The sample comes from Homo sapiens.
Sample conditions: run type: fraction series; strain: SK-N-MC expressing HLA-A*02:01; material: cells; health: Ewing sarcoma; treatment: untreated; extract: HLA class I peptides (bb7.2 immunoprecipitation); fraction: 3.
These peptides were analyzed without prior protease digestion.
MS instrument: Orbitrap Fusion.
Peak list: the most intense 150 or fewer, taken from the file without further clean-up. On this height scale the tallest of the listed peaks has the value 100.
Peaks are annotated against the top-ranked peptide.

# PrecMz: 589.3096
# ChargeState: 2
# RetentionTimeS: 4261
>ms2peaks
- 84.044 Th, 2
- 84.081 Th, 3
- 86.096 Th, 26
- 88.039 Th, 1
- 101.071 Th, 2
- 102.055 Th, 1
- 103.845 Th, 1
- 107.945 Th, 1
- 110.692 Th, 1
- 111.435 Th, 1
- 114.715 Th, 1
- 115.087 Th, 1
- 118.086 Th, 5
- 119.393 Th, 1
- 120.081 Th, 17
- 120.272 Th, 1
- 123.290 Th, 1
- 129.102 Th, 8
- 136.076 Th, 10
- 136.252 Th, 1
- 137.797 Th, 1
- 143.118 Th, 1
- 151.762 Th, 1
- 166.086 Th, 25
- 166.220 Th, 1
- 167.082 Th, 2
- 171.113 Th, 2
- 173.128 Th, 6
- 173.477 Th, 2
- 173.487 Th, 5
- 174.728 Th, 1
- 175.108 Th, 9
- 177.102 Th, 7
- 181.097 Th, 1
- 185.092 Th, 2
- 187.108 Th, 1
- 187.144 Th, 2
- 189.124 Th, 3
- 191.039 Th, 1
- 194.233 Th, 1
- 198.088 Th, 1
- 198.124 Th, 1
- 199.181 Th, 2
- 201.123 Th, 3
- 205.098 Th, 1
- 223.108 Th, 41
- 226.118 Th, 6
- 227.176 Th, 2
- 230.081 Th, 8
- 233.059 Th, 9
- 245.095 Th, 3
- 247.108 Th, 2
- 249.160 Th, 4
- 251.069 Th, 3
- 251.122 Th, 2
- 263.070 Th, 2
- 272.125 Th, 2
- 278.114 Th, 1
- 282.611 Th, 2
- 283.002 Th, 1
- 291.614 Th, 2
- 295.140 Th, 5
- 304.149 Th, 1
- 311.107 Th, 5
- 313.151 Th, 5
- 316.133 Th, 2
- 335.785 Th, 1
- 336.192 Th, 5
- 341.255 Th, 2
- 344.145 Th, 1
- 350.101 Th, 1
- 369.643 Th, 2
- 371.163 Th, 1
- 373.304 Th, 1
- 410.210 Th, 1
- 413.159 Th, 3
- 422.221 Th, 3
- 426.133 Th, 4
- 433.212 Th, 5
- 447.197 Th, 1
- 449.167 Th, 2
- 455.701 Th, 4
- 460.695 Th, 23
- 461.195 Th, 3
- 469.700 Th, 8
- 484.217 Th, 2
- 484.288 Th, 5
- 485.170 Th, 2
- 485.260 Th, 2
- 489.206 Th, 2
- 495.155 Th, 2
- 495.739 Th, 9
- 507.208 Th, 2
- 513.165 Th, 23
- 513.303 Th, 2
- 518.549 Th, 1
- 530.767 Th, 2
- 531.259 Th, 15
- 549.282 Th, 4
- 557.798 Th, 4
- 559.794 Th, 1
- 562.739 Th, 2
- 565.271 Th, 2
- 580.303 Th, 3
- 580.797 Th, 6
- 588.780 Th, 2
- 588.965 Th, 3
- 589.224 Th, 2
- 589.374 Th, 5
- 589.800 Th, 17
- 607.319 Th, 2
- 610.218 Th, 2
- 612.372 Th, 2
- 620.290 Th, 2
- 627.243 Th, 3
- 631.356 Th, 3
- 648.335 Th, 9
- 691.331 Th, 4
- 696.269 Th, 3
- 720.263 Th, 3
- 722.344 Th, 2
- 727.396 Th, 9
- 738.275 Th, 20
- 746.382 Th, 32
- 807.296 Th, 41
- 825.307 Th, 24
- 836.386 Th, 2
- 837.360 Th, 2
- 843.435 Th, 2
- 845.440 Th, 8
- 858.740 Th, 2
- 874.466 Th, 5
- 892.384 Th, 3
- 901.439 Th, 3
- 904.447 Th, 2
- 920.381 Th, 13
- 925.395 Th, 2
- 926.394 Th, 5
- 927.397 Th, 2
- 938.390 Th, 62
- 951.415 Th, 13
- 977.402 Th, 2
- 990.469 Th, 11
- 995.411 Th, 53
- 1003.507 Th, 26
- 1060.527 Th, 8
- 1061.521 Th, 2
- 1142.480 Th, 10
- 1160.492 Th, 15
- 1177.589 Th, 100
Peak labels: 118.086 is y(1), 175.108 is y(2), 304.149 is y(3), 837.360 is y(8), 341.255 is b(3), 513.303 is b(5), 612.372 is b(6), 727.396 is b(7), 874.466 is b(8), 1003.507 is b(9), 1060.527 is b(10), 530.767 is b(10)^2, 433.212 is y(4)-H2O, 580.303 is precursor-H2O^2, 580.797 is precursor-NH3^2, 84.044 is immonium E-H2O, 84.081 is immonium K-NH3, 86.096 is immonium L/I, 88.039 is immonium D, 102.055 is immonium E, 120.081 is immonium F, 1061.521 is b(10)+i
Matches: {"KLVGDVDFEGV": "good"}
Mods: none
Chemical formula: C53H84N12O18
Precursor mass error: +1.7 ppm
Intensity explained: 14%
Bonds covered: 7 of 10
From protein: Bifunctional methylenetetrahydrofolate dehydrogenase/cyclohydrolase, mitochondrial (MTHFD2, P13995)
Residues: 288-298
Species: Homo sapiens
Neutral mass: 1176.605 Da
Apparently also in the isolation window: ILDNDGDRLF (2+), giving 166.086 is y(1), 227.176 is b(2), 607.319 is y(5), 722.344 is y(6), 836.386 is y(7), 951.415 is y(8)